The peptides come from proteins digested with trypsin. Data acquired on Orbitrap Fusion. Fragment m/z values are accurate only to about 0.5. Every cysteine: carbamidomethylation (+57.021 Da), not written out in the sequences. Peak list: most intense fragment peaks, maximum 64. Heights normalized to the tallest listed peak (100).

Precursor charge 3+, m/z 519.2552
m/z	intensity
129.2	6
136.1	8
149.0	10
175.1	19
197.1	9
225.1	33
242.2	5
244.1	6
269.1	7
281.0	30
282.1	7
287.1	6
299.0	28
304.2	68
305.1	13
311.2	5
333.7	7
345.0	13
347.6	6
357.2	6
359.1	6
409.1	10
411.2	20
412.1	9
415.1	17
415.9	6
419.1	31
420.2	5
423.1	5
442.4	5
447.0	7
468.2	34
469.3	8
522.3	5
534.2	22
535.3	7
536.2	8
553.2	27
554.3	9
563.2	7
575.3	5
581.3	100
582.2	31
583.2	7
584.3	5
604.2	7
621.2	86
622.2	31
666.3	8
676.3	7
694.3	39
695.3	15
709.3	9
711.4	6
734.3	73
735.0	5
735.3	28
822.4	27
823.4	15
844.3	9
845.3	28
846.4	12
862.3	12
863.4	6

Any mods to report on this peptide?
No, none.

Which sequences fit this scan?
SHWGLIQISDDER
ID confidence: firm, 99%

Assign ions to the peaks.
y1 175.1
a2 or b3-H2O++ 197.1
b2 225.1
y2-NH3 287.1
y2 304.2
y5++ 311.2
b6++ 347.6
b3 411.2
y3 419.1
y3 13C 420.2
b4 468.2
b4 13C 469.3
y4 534.2
y4 13C 535.3
y9-NH3++ or y9-H2O++ 536.2
a5 553.2
b5-H2O 563.2
b5 581.3
b5 13C 582.2
y5-NH3 604.2
y5 621.2
y5 13C 622.2
b6-H2O 676.3
b6 694.3
b6 13C 695.3
y6 734.3
y12++ 735.0
b7 822.4
b7 13C 823.4
y7-H2O 844.3
y7-NH3 845.3
y7-NH3 13C 846.4
y7 862.3
y7 13C 863.4

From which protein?
Glycine cleavage T protein (Aminomethyl transferase) (Tery_4696, Q10VR5), residues 44 to 56.